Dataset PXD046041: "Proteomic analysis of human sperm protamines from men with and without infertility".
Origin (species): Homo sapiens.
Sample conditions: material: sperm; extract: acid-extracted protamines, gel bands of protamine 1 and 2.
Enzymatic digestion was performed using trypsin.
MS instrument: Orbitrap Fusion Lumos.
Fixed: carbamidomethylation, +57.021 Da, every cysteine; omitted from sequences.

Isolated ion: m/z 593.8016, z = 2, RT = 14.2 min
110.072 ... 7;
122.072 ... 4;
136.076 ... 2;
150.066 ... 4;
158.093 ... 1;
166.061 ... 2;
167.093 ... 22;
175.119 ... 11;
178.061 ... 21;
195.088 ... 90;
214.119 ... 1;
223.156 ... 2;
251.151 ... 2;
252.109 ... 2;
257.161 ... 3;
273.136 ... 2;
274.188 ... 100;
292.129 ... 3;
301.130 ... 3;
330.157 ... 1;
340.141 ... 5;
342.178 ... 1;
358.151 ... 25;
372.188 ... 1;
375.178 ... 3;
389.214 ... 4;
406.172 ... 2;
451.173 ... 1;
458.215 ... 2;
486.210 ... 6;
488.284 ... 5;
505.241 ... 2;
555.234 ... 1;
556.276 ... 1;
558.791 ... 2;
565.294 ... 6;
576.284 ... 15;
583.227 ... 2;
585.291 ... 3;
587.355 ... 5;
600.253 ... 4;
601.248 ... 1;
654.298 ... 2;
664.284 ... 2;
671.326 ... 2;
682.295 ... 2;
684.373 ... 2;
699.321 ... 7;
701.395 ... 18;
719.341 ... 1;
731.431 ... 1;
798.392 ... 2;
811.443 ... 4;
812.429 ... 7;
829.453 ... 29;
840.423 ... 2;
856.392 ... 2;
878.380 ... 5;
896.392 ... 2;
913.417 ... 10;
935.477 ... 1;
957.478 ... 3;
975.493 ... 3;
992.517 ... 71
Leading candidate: GHYQNVVDVR [99%]
Mass error: -0.4 ppm | Share of listed intensity explained: 86% | Bond coverage: 9 of 9 | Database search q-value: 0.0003 | Protein match: Semenogelin-2 (SEMG2, Q02383) | Position in protein: 218-227 | Protein's organism: Homo sapiens | Order not fixed by the main ion series: none
Fragment matches:
110.072 ... 7 (imm H);
122.072 ... 4 (?);
136.076 ... 2 (imm Y);
150.066 ... 4 (?);
158.093 ... 1 (y1-NH3+);
166.061 ... 2 (?);
167.093 ... 22 (a2+);
175.119 ... 11 (y1+);
178.061 ... 21 (?);
195.088 ... 90 (b2+);
214.119 ... 1 (int. NV);
223.156 ... 2 (?);
251.151 ... 2 (?);
252.109 ... 2 (?);
257.161 ... 3 (y2-NH3+);
273.136 ... 2 (int. HY-CO);
274.188 ... 100 (y2+);
292.129 ... 3 (int. YQ);
301.130 ... 3 (int. HY);
330.157 ... 1 (a3+);
340.141 ... 5 (b3-H2O+);
342.178 ... 1 (int. QNV);
358.151 ... 25 (b3+);
372.188 ... 1 (y3-NH3+);
375.178 ... 3 (?);
389.214 ... 4 (y3+);
406.172 ... 2 (int. YQN);
451.173 ... 1 (?);
458.215 ... 2 (a4+);
486.210 ... 6 (b4+);
488.284 ... 5 (y4+);
505.241 ... 2 (int. YQNV);
555.234 ... 1 (?);
556.276 ... 1 (?);
558.791 ... 2 (?);
565.294 ... 6 (y9++);
576.284 ... 15 (?);
583.227 ... 2 (b5-NH3+);
585.291 ... 3 (prec-NH3++);
587.355 ... 5 (y5+);
600.253 ... 4 (b5+);
601.248 ... 1 (?);
654.298 ... 2 (?);
664.284 ... 2 (?);
671.326 ... 2 (a6+);
682.295 ... 2 (b6-NH3+);
684.373 ... 2 (y6-NH3+);
699.321 ... 7 (b6+);
701.395 ... 18 (y6+);
719.341 ... 1 (?);
731.431 ... 1 (?);
798.392 ... 2 (b7+);
811.443 ... 4 (y7-H2O+);
812.429 ... 7 (y7-NH3+);
829.453 ... 29 (y7+);
840.423 ... 2 (?);
856.392 ... 2 (?);
878.380 ... 5 (?);
896.392 ... 2 (b8-NH3+);
913.417 ... 10 (b8+);
935.477 ... 1 (?);
957.478 ... 3 (?);
975.493 ... 3 (y8-NH3+);
992.517 ... 71 (y8+)